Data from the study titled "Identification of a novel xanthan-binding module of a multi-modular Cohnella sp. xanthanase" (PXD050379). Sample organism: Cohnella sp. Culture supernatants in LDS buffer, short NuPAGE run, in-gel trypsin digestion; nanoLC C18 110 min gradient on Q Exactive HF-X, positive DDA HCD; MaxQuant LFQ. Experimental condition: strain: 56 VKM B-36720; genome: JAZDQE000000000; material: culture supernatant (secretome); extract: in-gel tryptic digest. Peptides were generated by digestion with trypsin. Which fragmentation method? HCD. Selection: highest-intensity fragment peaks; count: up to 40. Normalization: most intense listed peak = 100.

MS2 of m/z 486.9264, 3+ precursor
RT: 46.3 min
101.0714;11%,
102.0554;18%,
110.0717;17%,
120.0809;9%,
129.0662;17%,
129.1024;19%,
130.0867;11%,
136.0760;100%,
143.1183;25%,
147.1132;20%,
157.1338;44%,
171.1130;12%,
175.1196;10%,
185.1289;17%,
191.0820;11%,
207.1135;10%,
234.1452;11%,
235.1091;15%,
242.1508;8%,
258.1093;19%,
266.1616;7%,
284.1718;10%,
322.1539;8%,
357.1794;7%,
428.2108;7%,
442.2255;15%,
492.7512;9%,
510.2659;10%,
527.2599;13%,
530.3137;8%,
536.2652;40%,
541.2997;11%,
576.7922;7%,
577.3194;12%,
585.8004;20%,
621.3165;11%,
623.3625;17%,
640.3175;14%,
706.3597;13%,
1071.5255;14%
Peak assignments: y1 +K = 147.11, y2 +S = 234.15, y5 +ETL = 577.32, y6 +E = 706.36, b2 +LG = 171.11, b6 = 640.32, y1-H2O = 129.10, y1-NH3 = 130.09, a2 = 143.12, internal NIE = 357.18, internal ANIE = 428.21, imm E = 102.06, imm H = 110.07, imm F = 120.08
Likeliest peptide: LGHFANIEETLSK
Match confidence: 99%
PTMs: none
Formula: C65H103N17O21
Error: +4.1 ppm
Cleavages seen: 6 of 12
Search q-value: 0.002
From protein: DivIVA domain-containing protein (KB449_16310, A0ABT6TIA2)